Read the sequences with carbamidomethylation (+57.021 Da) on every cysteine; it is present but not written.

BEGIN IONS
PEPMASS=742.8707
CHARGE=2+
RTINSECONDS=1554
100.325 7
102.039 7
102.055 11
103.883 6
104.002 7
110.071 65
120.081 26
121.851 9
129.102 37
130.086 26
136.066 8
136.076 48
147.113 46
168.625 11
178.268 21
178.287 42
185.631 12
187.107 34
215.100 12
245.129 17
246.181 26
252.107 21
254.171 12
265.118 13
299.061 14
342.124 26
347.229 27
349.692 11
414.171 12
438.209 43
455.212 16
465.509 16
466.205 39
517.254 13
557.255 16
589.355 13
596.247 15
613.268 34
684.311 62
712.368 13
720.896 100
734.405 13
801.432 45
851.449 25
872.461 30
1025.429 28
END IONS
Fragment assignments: {"immonium E": 102.055, "immonium H": 110.071, "immonium F": 120.081, "y1-H2O": 129.102, "y1-NH3": 130.086, "y1": 147.113, "a2": 187.107, "b2": 215.100, "y2": 246.181, "internal NH": 252.107, "y3": 347.229, "a4": 438.209, "internal PDEL": 455.212, "b4": 466.205, "y5": 589.355, "b5-NH3": 596.247, "b5": 613.268, "b6": 684.311, "y7": 801.432, "y8": 872.461, "b9": 1025.429}
Potential peptides:
1) DVNHFAPDELTVK, 0.99
Elemental formula: C66H101N17O22; Error: -2.6 ppm; Intensity explained: 58%; Bond coverage: 9 of 12; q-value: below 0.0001; From protein: Heat shock protein beta-1 (HSPB1, P04792); Protein positions: 100-112; Specificity: one end was not made by the enzyme; Order taken from the database: D1-V2, N3-H4, P7-D8

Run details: The origin of the sample is Homo sapiens. Sample details: material: conditioned medium; strain: leader subpopulation. Protein digestion was performed with trypsin. Which instrument and fragmentation? Thermo Orbitrap Fusion Lumos Tribrid and HCD.